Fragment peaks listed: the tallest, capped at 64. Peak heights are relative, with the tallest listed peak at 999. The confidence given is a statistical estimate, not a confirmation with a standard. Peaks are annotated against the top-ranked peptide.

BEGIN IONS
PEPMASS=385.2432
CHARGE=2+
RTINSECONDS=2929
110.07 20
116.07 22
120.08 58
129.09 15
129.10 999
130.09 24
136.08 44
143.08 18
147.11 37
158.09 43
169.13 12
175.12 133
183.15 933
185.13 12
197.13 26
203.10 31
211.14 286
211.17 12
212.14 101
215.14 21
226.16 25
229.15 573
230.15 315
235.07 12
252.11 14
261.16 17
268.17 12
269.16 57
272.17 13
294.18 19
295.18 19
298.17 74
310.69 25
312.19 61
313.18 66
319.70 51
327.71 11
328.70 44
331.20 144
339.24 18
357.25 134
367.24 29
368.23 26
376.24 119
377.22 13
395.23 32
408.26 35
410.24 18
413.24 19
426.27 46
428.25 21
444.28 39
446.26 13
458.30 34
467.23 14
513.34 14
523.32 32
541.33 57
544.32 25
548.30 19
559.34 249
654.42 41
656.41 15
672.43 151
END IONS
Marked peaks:
ion	m/z
y2	229.15
y3	357.25
y4	458.30
y5	559.34
y6	672.43
b2	211.14
b3	312.19
b4	413.24
b5	541.33
b6^2	319.70
y3-H2O	339.24
y6-H2O	654.42
y6-H2O^2	327.71
b3-H2O	294.18
b4-H2O	395.23
b5-H2O	523.32
b6-H2O^2	310.69
a2	183.15
a5	513.34
parent-H2O^2	376.24
internal LT-H2O	197.13
internal TT	203.10
internal TK-H2O	212.14
internal LT	215.14
internal KP	226.16
internal TK	230.15
internal TTK-H2O	313.18
internal TTK	331.20
internal TTKP	428.25
internal LTTK	444.28
Interpretation: PLTTKPL - 99%
Modifications: none | Molecular formula: C36H64N8O10 | Calculated monoisotopic mass: 768.4745 Da | Mass error: -3.5 ppm | Bond coverage: 6 of 6 | Precursor neutral mass: 768.472 Da | Specificity: one end was not made by the enzyme | Order not shown by the fragments: none

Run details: Enzymatic digestion was performed using trypsin. The fragments were produced by HCD.